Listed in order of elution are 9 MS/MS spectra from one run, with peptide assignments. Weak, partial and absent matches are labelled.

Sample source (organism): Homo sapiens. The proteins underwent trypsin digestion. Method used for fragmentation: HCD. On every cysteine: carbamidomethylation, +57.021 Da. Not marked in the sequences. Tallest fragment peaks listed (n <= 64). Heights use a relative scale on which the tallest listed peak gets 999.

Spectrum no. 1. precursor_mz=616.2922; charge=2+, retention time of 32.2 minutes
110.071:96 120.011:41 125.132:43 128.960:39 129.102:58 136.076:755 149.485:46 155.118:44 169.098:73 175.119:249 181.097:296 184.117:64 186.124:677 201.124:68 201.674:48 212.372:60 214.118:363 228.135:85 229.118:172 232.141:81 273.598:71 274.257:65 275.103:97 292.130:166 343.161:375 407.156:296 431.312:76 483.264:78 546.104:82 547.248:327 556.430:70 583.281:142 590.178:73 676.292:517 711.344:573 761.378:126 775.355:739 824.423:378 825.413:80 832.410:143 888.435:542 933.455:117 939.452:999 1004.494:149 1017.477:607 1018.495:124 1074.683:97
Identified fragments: y_7+ (775.36) | a_2+ (186.12) | y_9+ (1017.48) | y_8+ (888.44) | y_6+ (676.29) | b_3+ (343.16) | b_2+ (214.12) | y_5+ (547.25) | y_1+ (175.12) | int. VE (229.12) | y_2+ (232.14) | int. VE-CO (201.12)
Putative peptide: NVELVEGEEGR as its M+1 isotope [probable, 90%]
Mods: none | Matched intensity: 45% | Bonds covered: 7 of 10 | Protein's organism: Homo sapiens | Observed mass: 1230.570 Da (M+1 peak) | Residues whose order the peaks leave open: N1-V2, G7-E9

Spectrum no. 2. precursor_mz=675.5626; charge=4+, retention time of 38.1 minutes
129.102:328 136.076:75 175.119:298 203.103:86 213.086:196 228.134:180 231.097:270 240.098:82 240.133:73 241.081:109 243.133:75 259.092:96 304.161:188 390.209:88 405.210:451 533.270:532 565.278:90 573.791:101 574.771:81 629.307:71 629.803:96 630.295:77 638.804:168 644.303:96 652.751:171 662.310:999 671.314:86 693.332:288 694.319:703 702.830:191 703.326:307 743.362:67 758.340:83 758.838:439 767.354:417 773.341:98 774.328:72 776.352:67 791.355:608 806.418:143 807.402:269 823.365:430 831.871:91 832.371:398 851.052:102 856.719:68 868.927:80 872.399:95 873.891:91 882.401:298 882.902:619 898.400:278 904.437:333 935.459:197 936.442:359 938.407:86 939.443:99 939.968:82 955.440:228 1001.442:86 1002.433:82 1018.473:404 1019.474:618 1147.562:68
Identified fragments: y_5+ (662.31) | b_6+ (694.32) | y_14++ 13C (882.90) | b_17++ (1019.47) | y_6+ (791.36) | y_4+ (533.27) | y_3+ (405.21) | y_12-NH3++ (758.84) | y_13-NH3++ (823.37) | y_12++ (767.35) | y_8+ (1018.47) | b_14-H2O++ (832.37) | b_8+ (936.44) | y_7+ (904.44) | y_11++ 13C (703.33) | y_1+ (175.12) | y_14++ (882.40) | b_15++ (898.40) | int. ET (231.10) | b_7+ (807.40) | int. ET-H2O (213.09) | y_11++ (702.83) | y_2+ (304.16) | b_2+ (228.13) | int. EE-H2O (241.08) | y_9++ (573.79) | y_6-H2O+ (773.34) | y_5-H2O+ (644.30) | int. EE (259.09) | y_10-NH3++ (629.80) | y_14-NH3++ (873.89) | y_13++ (831.87) | b_5+ (565.28) | precursor-NH3++++ (671.31) | y_8-NH3+ (1001.44) | int. ET-CO (203.10) | y_15-NH3++ (938.41) | y_12-H2O++ (758.34) | b_10-H2O++ (574.77) | int. EL (243.13) | y_6-NH3+ (774.33) | y_10-H2O++ (629.31)
Putative peptide: LNQ[+0.9840]HAELETEEEEKNLEEQTER [uncertain, 50%] or LNQHAELETEEEEKN[+0.9840]LEEQTER [uncertain, 45%] or LN[+0.9840]QHAELETEEEEKNLEEQTER [outside chance, 5%]
Protein's organism: Homo sapiens | Observed mass: 2698.221 Da

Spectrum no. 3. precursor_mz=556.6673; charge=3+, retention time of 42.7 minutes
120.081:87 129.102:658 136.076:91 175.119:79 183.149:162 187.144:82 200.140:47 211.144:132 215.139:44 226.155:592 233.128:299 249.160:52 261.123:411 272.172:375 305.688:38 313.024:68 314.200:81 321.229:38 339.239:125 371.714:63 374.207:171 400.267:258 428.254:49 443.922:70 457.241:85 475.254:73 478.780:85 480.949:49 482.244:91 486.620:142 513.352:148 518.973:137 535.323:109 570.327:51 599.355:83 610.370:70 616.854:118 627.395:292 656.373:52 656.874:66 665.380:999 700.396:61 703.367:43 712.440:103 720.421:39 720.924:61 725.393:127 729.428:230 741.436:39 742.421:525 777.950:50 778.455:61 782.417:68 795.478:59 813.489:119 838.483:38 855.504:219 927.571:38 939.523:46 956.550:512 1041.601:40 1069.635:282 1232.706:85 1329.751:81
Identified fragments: y_11++ (665.38) | int. PK (226.16) | y_6+ (742.42) | y_8+ (956.55) | int. PY (261.12) | y_2+ (272.17) | int. PY-CO (233.13) | y_5+ (627.40) | y_9+ (1069.64) | y_3+ (400.27) | y_12++ (729.43) | y_7+ (855.50) | int. PYI (374.21) | a_2+ (183.15) | y_4+ (513.35) | y_12+++ (486.62) | y_13+++ (518.97) | b_2+ (211.14) | y_6-NH3+ (725.39) | b_3+ (339.24) | b_7+ (813.49) | y_10++ (616.85) | y_9++ (535.32) | b_6+ (712.44) | imm. Y (136.08) | y_10+ (1232.71) | y_8++ (478.78) | b_5+ (599.36) | int. IT-CO (187.14) | y_11+ (1329.75) | y_5++ (314.20) | y_1+ (175.12) | int. PYIT (475.25) | y_5-NH3+ (610.37) | y_11+++ (443.92) | y_11-H2O++ 13C (656.87) | y_6++ (371.71) | y_12-H2O++ 13C (720.92) | y_13++ 13C (778.46) | b_7-H2O+ (795.48) | y_11-H2O++ (656.37) | y_13++ (777.95) | y_7++ (428.25) | y_8-NH3+ (939.52) | int. IT (215.14) | int. PYITIN[+0.9840] (703.37) | b_9+ (1041.60) | y_12-H2O++ (720.42) | b_3-H2O+ (321.23) | y_5-NH3++ (305.69) | y_7-NH3+ (838.48)
Putative peptide: LPKPYITIN[+0.9840]NLKPR [secure, 99%]
Mods: deamidation on N9 | Matched intensity: 86% | Bonds covered: 13 of 13 | Protein's organism: Homo sapiens | Observed mass: 1666.980 Da | Residues whose order the peaks leave open: none

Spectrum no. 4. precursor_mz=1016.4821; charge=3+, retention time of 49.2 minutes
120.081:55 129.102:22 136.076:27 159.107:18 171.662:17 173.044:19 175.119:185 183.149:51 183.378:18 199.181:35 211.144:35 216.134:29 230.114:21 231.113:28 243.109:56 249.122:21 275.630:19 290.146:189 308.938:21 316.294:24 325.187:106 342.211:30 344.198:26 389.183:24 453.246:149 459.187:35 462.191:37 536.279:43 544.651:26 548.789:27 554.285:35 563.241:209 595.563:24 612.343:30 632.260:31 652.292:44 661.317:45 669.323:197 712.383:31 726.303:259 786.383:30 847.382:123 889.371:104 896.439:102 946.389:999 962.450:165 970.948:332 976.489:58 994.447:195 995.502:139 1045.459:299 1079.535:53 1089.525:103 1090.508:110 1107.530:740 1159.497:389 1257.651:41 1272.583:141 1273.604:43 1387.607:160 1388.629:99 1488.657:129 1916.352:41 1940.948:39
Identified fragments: y_8+ (946.39) | b_10+ (1107.53) | y_10+ (1159.50) | y_17++ (970.95) | y_9+ (1045.46) | y_6+ (726.30) | y_5+ (563.24) | int. PLNQTD (669.32) | b_9+ (994.45) | y_2+ (290.15) | y_1+ (175.12) | y_17-NH3++ (962.45) | y_12+ (1387.61) | int. PLNQ (453.25) | y_11+ (1272.58) | y_13+ (1488.66) | b_8+ (847.38) | b_10-NH3+ (1090.51) | int. PLN (325.19) | y_7+ (889.37) | b_10-H2O+ (1089.53) | int. NQ (243.11) | imm. F (120.08) | a_10+ (1079.54) | int. IP-CO (183.15) | b_6+ (661.32) | y_4+ (462.19) | int. IP (211.14) | b_2+ (216.13) | imm. Y (136.08) | b_3+ (344.20) | int. QT (230.11)
Putative peptide: SKQTSEGEFIPLNQTDINVGYYTGDDR [secure, 99%]
Mods: none | Matched intensity: 82% | Bonds covered: 18 of 26 | Protein's organism: Homo sapiens | Observed mass: 3046.424 Da | Residues whose order the peaks leave open: S1-K2, T4-E6, G7-E8, P11-Q14, G24-D25

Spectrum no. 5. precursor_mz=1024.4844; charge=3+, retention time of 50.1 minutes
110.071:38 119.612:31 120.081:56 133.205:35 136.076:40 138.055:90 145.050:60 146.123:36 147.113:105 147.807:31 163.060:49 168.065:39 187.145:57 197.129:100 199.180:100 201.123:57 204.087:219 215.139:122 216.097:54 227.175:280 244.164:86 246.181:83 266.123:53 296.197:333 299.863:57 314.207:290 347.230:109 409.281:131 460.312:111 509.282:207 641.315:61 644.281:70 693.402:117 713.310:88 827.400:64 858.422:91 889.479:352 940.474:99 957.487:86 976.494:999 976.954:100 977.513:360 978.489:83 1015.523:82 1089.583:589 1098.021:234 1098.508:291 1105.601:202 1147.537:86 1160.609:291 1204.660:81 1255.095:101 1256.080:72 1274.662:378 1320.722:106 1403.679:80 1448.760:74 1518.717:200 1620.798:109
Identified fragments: y_20++ (1098.02) | y_4+ (509.28) | y_10+ (1105.60) | b_2+ (215.14) | y_6+ (693.40) | y_1+ (147.11) | y_23++ (1255.10) | b_2-H2O+ (197.13) | y_18++ (976.95) | y_2+ (244.16) | y_21++ (1147.54) | y_11+ (1204.66) | a_2+ (187.15) | imm. H (110.07)
Putative peptide: LTESMTNVLEGDSMDQDVESPVAIHQPK as its M+1 isotope [probable, 90%]
Mods: none | Matched intensity: 19% | Bonds covered: 11 of 27 | Protein's organism: Homo sapiens | Observed mass: 3070.431 Da (M+1 peak) | Residues whose order the peaks leave open: L1-T2, E3-M5, T6-N7, L9-E10, G11-D17, E19-V22, A23-I24, H25-Q26

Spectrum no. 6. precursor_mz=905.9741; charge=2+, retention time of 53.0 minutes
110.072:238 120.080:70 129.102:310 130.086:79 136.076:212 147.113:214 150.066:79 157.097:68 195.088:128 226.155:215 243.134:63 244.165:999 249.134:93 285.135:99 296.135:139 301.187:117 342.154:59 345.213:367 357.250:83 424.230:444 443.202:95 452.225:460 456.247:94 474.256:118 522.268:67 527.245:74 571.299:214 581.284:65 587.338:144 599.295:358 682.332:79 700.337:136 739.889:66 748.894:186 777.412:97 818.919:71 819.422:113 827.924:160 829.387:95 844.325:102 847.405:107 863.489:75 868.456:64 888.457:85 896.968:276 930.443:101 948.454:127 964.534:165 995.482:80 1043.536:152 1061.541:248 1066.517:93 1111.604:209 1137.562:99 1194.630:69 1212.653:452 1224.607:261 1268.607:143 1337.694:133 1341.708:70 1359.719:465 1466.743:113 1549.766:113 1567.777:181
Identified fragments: y_2+ (244.17) | y_11+ (1359.72) | b_5+ (452.23) | y_10+ (1212.65) | a_5+ (424.23) | y_3+ (345.21) | b_6+ (599.30) | a_2+ (129.10) | precursor-H2O++ (896.97) | b_11+ (1224.61) | b_10+ (1061.54) | imm. H (110.07) | y_2-H2O+ (226.16) | a_6+ (571.30) | y_1+ (147.11) | imm. Y (136.08) | y_9+ (1111.60) | y_12++ (748.89) | b_14+ (1567.78) | y_8+ (964.53) | y_14++ (827.92) | b_10-H2O+ (1043.54) | y_5+ (587.34) | int. TGH (296.14) | b_7+ (700.34) | b_12+ (1337.69) | int. GH (195.09) | b_9+ (948.45) | y_4+ (474.26) | b_13+ (1466.74) | b_14-H2O+ (1549.77) | y_14-NH3++ (819.42) | b_8+ (847.41) | b_9-H2O+ (930.44) | int. HF (285.14) | y_13++ (777.41) | int. TGHF (443.20) | b_8-H2O+ (829.39) | y_4-H2O+ (456.25) | y_1-NH3+ (130.09) | b_7-H2O+ (682.33) | y_7+ (863.49) | y_14-H2O++ (818.92) | y_11-H2O+ (1341.71) | imm. F (120.08) | y_10-H2O+ (1194.63) | b_2+ (157.10) | b_10-H2O++ (522.27) | y_12-H2O++ (739.89) | b_6-H2O+ (581.28) | y_15-H2O++ (868.46) | int. LE (243.13) | int. GHF (342.15)
Putative peptide: GVTGHFTFTLYLETPK [secure, 99%]
Mods: none | Matched intensity: 90% | Bonds covered: 14 of 15 | Protein's organism: Homo sapiens | Observed mass: 1809.934 Da | Residues whose order the peaks leave open: G1-V2

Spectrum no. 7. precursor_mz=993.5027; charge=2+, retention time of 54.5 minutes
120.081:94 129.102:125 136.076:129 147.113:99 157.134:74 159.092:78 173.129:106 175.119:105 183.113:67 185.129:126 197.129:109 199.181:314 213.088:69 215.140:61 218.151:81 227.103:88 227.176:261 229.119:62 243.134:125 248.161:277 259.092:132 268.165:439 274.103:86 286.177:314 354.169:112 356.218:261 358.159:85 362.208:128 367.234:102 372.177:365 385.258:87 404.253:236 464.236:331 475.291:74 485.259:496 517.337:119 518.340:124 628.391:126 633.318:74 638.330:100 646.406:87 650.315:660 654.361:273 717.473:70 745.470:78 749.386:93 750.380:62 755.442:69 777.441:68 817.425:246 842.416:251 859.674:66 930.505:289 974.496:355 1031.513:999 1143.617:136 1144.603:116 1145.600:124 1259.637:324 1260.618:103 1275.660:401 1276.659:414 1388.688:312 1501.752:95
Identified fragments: y_9+ (1031.51) | y_5+ (650.32) | b_4+ (485.26) | int. LGP (268.17) | int. IEE (372.18) | y_8+ (974.50) | y_4+ (464.24) | y_11+ (1259.64) | a_2+ (199.18) | y_2+ (248.16) | b_3+ (356.22) | b_2+ (227.18) | b_7+ (842.42) | int. EE (259.09) | y_1-H2O+ (129.10) | int. IE (243.13) | y_10+ 13C (1145.60) | y_10+ (1144.60) | int. IEE-H2O (354.17) | y_1+ (147.11) | y_13+ (1501.75) | y_6+ (749.39) | int. LQ[+0.9840]D (358.16) | imm. W (159.09) | int. DL (229.12) | int. IE-CO (215.14)
Putative peptide: IIEELQ[+0.9840]DLGPQVWSETK [secure, 99%]
Mods: deamidation on Q6 | Matched intensity: 56% | Bonds covered: 12 of 16 | Protein's organism: Homo sapiens | Observed mass: 1984.991 Da | Residues whose order the peaks leave open: L5-Q6, P10-Q11, S14-E15

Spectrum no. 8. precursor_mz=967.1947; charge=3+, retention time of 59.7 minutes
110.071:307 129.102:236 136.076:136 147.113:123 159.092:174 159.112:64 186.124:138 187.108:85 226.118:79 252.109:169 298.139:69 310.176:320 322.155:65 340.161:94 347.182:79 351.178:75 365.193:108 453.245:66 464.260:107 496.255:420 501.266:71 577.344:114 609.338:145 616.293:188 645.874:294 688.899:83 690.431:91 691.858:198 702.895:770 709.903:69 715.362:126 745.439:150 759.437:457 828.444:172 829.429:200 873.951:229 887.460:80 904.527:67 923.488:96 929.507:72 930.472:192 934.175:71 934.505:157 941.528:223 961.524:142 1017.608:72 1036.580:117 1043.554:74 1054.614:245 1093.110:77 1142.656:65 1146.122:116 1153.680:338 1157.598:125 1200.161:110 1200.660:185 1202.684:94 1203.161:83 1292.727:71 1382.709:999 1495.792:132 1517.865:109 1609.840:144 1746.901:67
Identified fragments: y_11+ (1382.71) | b_13++ (702.90) | b_14++ (759.44) | y_3+ (496.26) | b_11+ (1153.68) | y_2+ (310.18) | imm. H (110.07) | b_12++ (645.87) | b_10+ (1054.61) | y_1-H2O+ (129.10) | y_14++ (873.95) | b_9+ (941.53) | y_6+ (829.43) | y_11++ (691.86) | y_7+ (930.47) | b_6+ (616.29) | y_20++ 13C (1200.66) | imm. W (159.09) | b_8+ (828.44) | int. HN (252.11) | y_24+++ 13C (934.51) | y_4+ (609.34) | y_13+ (1609.84) | precursor-NH3+++ (961.52) | int. GK (186.12) | imm. Y (136.08) | y_12+ (1495.79) | b_7+ (715.36) | y_9+ (1157.60) | y_1+ (147.11) | b_21++ (1146.12) | b_11++ (577.34) | y_20++ (1200.16) | b_14+ (1517.87) | int. HNL (365.19) | int. LVHN (464.26) | y_15++ (923.49) | int. PQN (340.16) | b_2+ (187.11) | int. PQ (226.12) | y_18++ (1093.11) | int. VHN (351.18) | y_8+ (1043.55) | b_5+ (501.27) | y_24+++ (934.18) | y_22++ (1292.73) | b_3-H2O+ (298.14) | y_14+ (1746.90) | int. NLPQ (453.25) | a_2+ (159.11)
Putative peptide: VSEGKDVLLLVHNLPQNLTGYIWYK [secure, 99%]
Mods: none | Matched intensity: 89% | Bonds covered: 21 of 24 | Observed mass: 2898.562 Da | Residues whose order the peaks leave open: G4-K5, P15-Q16, G20-Y21

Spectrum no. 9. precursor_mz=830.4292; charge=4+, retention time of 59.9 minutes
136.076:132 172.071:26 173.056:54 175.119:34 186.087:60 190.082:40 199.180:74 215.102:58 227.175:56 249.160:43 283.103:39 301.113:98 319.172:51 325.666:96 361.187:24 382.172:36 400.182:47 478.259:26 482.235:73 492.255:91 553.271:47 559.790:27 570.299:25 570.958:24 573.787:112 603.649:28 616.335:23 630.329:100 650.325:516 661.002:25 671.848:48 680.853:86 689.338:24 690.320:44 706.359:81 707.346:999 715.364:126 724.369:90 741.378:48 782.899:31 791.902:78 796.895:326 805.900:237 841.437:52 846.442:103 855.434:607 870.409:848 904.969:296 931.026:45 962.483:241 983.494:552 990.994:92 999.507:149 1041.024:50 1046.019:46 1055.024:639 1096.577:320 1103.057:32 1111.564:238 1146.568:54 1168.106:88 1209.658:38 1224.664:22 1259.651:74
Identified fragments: y_7+ (707.35) | y_8+ (870.41) | b_18++ (1055.02) | b_14++ (855.43) | y_6+ (650.33) | b_13-H2O++ (796.90) | y_10+ (1096.58) | b_15++ (904.97) | b_16++ (962.48) | b_19++ (1111.56) | b_13++ (805.90) | imm. Y (136.08) | b_12-H2O++ (715.36) | b_9++ (573.79) | b_7+ (846.44) | b_10++ (630.33) | int. DGQ (301.11) | y_6++ (325.67) | b_17++ (990.99) | b_8++ (492.26) | b_12++ (724.37) | b_20++ (1168.11) | b_11++ (680.85) | b_10+ (1259.65) | int. II-CO (199.18) | y_4+ (482.24) | b_2+ (186.09) | int. VD (215.10) | int. II (227.18) | b_9+ (1146.57) | int. DG (173.06) | y_3+ (319.17) | b_19+++ (741.38) | b_11-H2O++ (671.85) | y_5+ (553.27) | int. VDGQ (400.18) | b_18-H2O++ (1046.02) | y_7-NH3+ (690.32) | y_11+ (1209.66) | y_1+ (175.12) | b_19-NH3++ (1103.06) | b_15+++ (603.65) | b_5+ (570.30) | b_17+++ (661.00) | y_7-H2O+ (689.34)
Putative peptide: GQIRDLYHYITSYVVDGQIIIYGPAYSGR as its M+1 isotope [probable, 90%]
Mods: none | Matched intensity: 85% | Bonds covered: 23 of 28 | Observed mass: 3317.688 Da (M+1 peak) | Residues whose order the peaks leave open: G1-Q2, I3-D5, L6-Y7, S27-G28